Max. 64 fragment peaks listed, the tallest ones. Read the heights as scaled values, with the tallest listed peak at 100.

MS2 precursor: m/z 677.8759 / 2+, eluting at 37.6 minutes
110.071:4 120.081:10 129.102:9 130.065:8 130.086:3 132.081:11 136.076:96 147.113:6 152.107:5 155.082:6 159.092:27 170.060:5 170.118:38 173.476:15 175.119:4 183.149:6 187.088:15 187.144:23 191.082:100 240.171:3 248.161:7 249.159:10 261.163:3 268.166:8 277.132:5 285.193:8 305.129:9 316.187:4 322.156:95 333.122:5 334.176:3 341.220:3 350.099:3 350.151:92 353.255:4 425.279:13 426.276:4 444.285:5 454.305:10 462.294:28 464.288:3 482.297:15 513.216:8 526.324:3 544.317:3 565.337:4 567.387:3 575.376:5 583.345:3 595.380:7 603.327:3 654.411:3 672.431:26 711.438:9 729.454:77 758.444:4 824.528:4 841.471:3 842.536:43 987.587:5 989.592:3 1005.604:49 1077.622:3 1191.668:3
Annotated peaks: 147.113 y1 | 248.161 y2 | 462.294 y3 | 575.376 y4 | 672.431 y5 | 729.454 y6 | 842.536 y7 | 1005.604 y8 | 350.151 b2 | 513.216 b3 | 129.102 y1-H2O | 130.086 y1-NH3 | 444.285 y3-H2O | 711.438 y6-H2O | 824.528 y7-H2O | 987.587 y8-H2O | 322.156 a2 | 155.082 internal GP | 268.166 internal LGP | 316.187 internal K(hib)T | 334.176 internal YLG | 425.279 internal PLK(hib) | 482.297 internal GPLK(hib) | 526.324 internal PLK(hib)T | 136.076 Imm-Y | 159.092 Imm-W
Likeliest peptide: YWYLGPLK(hib)TK
ID confidence: 90%
Lower-ranked matches: none found
Modified residues: hydroxyisobutyrylation on K8
Precursor mass error: +2.9 ppm
Intensity explained: 65%
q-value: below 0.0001
Protein: Acylglycerol kinase, mitochondrial (Agk, Q9ESW4)
Location: 224-233
Order not shown by the fragments: Y1-W2

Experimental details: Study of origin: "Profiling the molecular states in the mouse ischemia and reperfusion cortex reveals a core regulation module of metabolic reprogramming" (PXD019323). The sample derives from Mus musculus. Digestion: trypsin. Acquired on Q Exactive Plus with HCD.